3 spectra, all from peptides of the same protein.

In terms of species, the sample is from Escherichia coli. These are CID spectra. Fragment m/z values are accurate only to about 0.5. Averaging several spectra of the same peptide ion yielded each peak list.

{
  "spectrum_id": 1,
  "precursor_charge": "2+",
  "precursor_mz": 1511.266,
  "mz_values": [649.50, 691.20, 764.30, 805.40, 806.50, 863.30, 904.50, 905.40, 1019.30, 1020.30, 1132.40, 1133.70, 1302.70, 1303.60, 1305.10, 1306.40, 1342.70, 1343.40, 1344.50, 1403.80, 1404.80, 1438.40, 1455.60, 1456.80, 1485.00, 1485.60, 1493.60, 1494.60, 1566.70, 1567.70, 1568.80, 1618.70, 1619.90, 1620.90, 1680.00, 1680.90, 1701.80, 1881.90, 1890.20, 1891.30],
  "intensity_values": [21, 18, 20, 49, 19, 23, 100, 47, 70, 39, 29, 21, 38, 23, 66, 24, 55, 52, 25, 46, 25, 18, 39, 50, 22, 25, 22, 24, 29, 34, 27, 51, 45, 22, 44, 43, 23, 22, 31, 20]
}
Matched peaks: [(691.20, "y6"), (805.40, "y7"), (904.50, "y8"), (1019.30, "y9"), (1132.40, "y10"), (1302.70, "y12"), (1403.80, "y13"), (1566.70, "y14"), (1680.00, "y15"), (1881.90, "y17"), (1305.10, "y23(2+)"), (649.50, "b6"), (764.30, "b7"), (863.30, "b8"), (1342.70, "b12"), (1455.60, "b13"), (1618.70, "b14"), (1890.20, "b17"), (1438.40, "b26(2+)"), (1701.80, "b15-H2O"), (806.50, "y7 M+1"), (905.40, "y8 M+1"), (1020.30, "y9 M+1"), (1303.60, "y12 M+1"), (1404.80, "y13 M+1"), (1567.70, "y14 M+1"), (1680.90, "y15 M+1"), (1891.30, "b17 M+1")]
Likeliest peptide: VSLIHVDVNYSDLYTGLIDVNLGDMQK (confident)

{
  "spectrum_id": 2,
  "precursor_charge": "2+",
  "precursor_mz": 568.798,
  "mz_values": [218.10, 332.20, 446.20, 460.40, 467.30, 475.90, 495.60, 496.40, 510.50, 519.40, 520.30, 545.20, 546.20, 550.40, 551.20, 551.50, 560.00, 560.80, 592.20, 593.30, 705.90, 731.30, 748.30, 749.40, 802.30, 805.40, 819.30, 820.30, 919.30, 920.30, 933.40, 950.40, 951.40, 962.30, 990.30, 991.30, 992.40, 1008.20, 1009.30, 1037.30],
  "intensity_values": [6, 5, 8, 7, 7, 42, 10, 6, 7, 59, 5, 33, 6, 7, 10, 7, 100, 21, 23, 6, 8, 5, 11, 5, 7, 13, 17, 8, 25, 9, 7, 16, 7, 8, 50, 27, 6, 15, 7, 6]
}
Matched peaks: [(218.10, "y2"), (332.20, "y3"), (592.20, "y5"), (748.30, "y6"), (819.30, "y7"), (950.40, "y8"), (475.90, "y8(2+)"), (1037.30, "y9"), (519.40, "y9(2+)"), (545.20, "b5"), (805.40, "b7"), (919.30, "b8"), (990.30, "b9"), (495.60, "b9(2+)"), (731.30, "y6-NH3"), (802.30, "y7-NH3"), (933.40, "y8-NH3"), (962.30, "a9"), (560.00, "parent-H2O(2+)"), (546.20, "b5 M+1"), (593.30, "y5 M+1"), (749.40, "y6 M+1"), (820.30, "y7 M+1"), (920.30, "b8 M+1"), (951.40, "y8 M+1"), (991.30, "b9 M+1")]
Likeliest peptide: VSMARPYNAK (confident)

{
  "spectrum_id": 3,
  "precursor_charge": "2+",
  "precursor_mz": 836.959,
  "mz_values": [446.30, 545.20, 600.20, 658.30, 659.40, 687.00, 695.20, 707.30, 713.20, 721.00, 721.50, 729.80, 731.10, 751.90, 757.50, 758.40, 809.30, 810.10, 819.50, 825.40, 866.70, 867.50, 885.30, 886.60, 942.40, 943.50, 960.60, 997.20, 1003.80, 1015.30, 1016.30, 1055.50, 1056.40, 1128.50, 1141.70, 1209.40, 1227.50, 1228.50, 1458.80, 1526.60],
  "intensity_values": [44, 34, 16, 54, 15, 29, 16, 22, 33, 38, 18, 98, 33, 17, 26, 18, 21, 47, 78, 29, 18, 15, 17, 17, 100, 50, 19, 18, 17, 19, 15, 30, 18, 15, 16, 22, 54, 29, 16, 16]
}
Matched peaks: [(545.20, "y5"), (658.30, "y6"), (757.50, "y7"), (885.30, "y8"), (942.40, "y9"), (1055.50, "y10"), (1458.80, "y15"), (729.80, "y15(2+)"), (731.10, "b8"), (1015.30, "b11"), (1128.50, "b12"), (1526.60, "b16"), (600.20, "b7-H2O"), (713.20, "b8-H2O"), (446.30, "y4 or b5"), (1209.40, "b13-H2O or y12-H2O"), (1227.50, "y12 or b13"), (659.40, "y6 M+1"), (943.50, "y9 M+1"), (1016.30, "b11 M+1"), (1056.40, "y10 M+1")]
Likeliest peptide: TLSGSGDLGQVLVDAIK (confident)

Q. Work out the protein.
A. Universal stress protein A (uspA, P0AED0).

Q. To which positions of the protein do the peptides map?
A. VSMARPYNAK (24-33), VSLIHVDVNYSDLYTGLIDVNLGDMQK (34-60), TLSGSGDLGQVLVDAIK (84-100).

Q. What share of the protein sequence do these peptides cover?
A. covered=54; length=144 residues; coverage=38%